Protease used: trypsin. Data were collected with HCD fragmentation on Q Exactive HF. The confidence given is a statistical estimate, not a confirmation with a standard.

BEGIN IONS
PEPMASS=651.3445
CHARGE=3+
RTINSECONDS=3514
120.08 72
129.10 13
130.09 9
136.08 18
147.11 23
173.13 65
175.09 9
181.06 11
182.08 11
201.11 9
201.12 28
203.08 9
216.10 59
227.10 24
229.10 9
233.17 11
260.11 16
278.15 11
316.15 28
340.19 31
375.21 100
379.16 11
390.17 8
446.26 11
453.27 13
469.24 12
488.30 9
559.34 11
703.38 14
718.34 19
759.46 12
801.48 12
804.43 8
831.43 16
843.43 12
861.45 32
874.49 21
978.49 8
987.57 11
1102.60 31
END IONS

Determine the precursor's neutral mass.
It comes to 1951.012 Da, via (m/z − 1.00728) × 3.

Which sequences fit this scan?
SQYPEIIFLGTGSAIPMK
Confidence: 99%

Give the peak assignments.
147.11 is y1; 278.15 is y2; 375.21 is y3; 703.38 is y7; 804.43 is y8; 861.45 is y9; 216.10 is b2; 379.16 is b3; 718.34 is b6; 831.43 is b7; 978.49 is b8; 129.10 is y1-H2O; 130.09 is y1-NH3; 843.43 is y9-H2O; 227.10 is int. PE; 340.19 is int. PEI; 390.17 is int. YPE; 453.27 is int. PEII; 120.08 is F immonium; 136.08 is Y immonium
Probably mixed in: SLDLDSIIAEVK/2 at m/z 651.86, with 201.12 is b2; 316.15 is b3; 446.26 is y4; 559.34 is y5; 759.46 is y7; 874.49 is y8; 987.57 is y9; 1102.60 is y10